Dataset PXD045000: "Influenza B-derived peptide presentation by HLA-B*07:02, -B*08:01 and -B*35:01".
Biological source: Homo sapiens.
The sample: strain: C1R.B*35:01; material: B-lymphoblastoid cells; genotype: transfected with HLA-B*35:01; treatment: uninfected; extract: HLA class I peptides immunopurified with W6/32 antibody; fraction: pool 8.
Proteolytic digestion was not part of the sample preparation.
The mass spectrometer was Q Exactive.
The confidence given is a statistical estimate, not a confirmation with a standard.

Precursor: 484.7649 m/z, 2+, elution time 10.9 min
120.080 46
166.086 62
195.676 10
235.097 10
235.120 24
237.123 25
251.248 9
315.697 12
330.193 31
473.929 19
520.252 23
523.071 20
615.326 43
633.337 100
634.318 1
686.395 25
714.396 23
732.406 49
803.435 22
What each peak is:
mz,ion
166.086,y1
237.123,y2
235.120,b2
520.252,b5
633.337,b6
732.406,b7
803.435,b8
330.193,b3-18
615.326,b6-18
714.396,b7-18
120.080,immonium F
Leading candidate: HPLGDIVAF - almost certain
Error: +2.6 ppm | Matched intensity: 81% | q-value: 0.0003 | Order taken from the database: H1-P2, L3-D5